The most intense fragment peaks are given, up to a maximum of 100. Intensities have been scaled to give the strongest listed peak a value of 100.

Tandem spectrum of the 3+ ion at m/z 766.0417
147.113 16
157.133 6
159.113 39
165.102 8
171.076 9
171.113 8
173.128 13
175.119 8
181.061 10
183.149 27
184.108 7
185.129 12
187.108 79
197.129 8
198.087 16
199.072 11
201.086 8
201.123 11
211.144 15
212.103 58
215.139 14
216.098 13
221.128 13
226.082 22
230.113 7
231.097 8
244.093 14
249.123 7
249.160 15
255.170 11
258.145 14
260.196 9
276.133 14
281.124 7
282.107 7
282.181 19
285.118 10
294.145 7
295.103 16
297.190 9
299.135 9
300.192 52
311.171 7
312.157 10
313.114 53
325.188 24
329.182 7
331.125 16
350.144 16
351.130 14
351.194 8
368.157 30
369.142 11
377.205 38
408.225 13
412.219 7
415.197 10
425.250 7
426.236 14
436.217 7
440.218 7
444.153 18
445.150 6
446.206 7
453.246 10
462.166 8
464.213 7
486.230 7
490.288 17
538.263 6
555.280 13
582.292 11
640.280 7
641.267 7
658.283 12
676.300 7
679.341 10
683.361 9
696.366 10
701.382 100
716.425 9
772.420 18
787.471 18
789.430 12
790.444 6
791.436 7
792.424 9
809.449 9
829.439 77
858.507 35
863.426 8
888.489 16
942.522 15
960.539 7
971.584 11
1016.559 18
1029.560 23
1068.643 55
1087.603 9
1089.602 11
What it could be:
#1 ENSMLTFQSTQSLGAPNITEK, 0.99
Explained intensity: 35% | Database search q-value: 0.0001 | Taxon: Madurella mycetomatis | Measured neutral mass: 2295.103 Da | Residues the ladder does not order: E1-N2, L5-T6, F7-Q11, P16-N17, T19-E20
Annotation:
y1: 147.113
y3: 377.205
y4: 490.288
y6: 701.382
y6(2+): 351.194
y7: 772.420
y8: 829.439
y9: 942.522
y10: 1029.560
b2: 244.093
b3: 331.125
b4: 462.166
b6: 676.300
y2-H2O: 258.145
b2-H2O: 226.082
b3-H2O: 313.114
b4-H2O: 444.153
b6-H2O: 658.283
a2: 216.098
int QSL-H2O: 311.171
int PNI: 325.188
int QSL: 329.182
int PNIT: 426.236
int NSML: 446.206
int TFQS: 464.213
int PNITE: 555.280

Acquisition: The sample under study is from Madurella mycetomatis. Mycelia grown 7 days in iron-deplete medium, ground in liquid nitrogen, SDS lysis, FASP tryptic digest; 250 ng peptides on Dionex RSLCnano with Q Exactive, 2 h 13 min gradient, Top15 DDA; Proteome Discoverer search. Sample details: strain: MM55; material: mycelia; treatment: iron limitation; time: 7 days; medium: iron-deplete yeast nitrogen base with glucose and glutamine, pH 6.5; extract: SDS lysate, FASP tryptic digest. Proteins were digested with trypsin. MS2 spectra: HCD, acquired on Q Exactive.